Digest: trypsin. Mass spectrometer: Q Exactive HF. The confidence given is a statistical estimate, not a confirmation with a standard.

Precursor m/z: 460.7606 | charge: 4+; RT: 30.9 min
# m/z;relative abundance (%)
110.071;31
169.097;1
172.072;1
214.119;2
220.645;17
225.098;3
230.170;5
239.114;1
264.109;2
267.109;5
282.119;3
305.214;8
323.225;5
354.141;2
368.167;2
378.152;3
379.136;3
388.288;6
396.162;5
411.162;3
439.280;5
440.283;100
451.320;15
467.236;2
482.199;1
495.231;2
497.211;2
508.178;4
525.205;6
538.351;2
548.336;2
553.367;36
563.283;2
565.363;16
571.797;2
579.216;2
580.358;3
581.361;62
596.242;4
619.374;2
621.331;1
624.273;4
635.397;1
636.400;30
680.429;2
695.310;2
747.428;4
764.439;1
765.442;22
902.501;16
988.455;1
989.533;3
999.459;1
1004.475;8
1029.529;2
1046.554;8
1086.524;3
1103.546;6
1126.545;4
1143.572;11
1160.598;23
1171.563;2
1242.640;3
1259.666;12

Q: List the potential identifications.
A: [TMTpro]-YIVNGSHEANK[TMTpro]
Match confidence: 0.99
Competing matches: none in contention

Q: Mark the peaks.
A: immonium H 110.07, internal NG 172.07, internal VN 214.12, internal SH 225.10, internal HE-CO 239.11, internal GSH-H2O 264.11, internal HE 267.11, internal GSH 282.12, whole tag 305.21, internal SHE 354.14, internal NGSH 396.16, internal GSHE 411.16, a1 440.28, y1 451.32, y2-NH3 548.34, a2 553.37, y2 565.36, y8-H2O 2+ 571.80, b2 581.36, y3-NH3 619.37, y9-H2O 2+ 621.33, y3 636.40, b3 680.43, y4-H2O 747.43, y4 765.44, y5 902.50, y6 989.53, y7-NH3 1029.53, y7 1046.55, y8-NH3 1143.57, y8 1160.60, y9-NH3 1242.64, y9 1259.67

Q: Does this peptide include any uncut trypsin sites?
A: It has none.

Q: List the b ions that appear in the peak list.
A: b2 and b3.